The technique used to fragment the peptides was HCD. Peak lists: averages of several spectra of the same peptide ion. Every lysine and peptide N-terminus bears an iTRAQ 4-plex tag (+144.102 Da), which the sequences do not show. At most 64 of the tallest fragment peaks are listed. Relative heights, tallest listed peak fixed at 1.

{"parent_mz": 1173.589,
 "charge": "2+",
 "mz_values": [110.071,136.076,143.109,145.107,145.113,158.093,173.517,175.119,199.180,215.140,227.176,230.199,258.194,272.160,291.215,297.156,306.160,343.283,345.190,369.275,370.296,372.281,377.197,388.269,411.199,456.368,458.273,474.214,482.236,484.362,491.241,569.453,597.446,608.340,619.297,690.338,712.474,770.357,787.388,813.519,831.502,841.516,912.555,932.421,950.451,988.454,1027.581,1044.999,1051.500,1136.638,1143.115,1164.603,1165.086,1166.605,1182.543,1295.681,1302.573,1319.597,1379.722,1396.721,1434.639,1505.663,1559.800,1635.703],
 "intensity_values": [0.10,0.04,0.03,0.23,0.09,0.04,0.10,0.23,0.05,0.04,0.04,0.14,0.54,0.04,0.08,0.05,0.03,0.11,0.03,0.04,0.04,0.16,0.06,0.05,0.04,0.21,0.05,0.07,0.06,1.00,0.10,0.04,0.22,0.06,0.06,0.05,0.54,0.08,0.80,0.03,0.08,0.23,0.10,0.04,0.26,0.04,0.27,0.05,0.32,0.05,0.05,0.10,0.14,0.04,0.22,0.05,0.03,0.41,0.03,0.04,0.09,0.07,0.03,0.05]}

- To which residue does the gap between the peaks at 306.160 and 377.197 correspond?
  The step is 71.037; alanine (A) has residue mass 71.037 and matches it.

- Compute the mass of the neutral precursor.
  That works out to 2345.163 Da: (m/z − 1.00728) × 2.

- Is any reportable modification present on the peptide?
  No reportable modification.

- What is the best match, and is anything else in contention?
  LIILDEADHMTYPAQNAMR, probability 0.99

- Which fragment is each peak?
  110.07	imm(H)
136.08	imm(Y)
145.11	whole tag
158.09	y1-NH3
175.12	y1
199.18	int(II-CO)
227.18	int(II)
230.20	a1
258.19	b1
297.16	int(PAQ)
306.16	y2
343.28	a2
377.20	y3
411.20	int(PAQN)
456.37	a3
474.21	y4-NH3
482.24	int(PAQNA)
484.36	b3
491.24	y4
569.45	a4
597.45	b4
619.30	y5
690.34	y6
712.47	b5
770.36	y7-NH3
787.39	y7
813.52	a6
841.52	b6
912.56	b7
950.45	y8
988.45	y17++
1027.58	b8
1045.00	y18++
1051.50	y9
1165.09	precursor-NH3++
1182.54	y10
1295.68	b10
1302.57	y11-NH3
1319.60	y11
1396.72	b11
1434.64	y12
1505.66	y13
1559.80	b12

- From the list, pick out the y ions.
  y1, y2, y3, y4, y5, y6, y7, y8, y9, y10, y11, y12, y13, y17 and y18.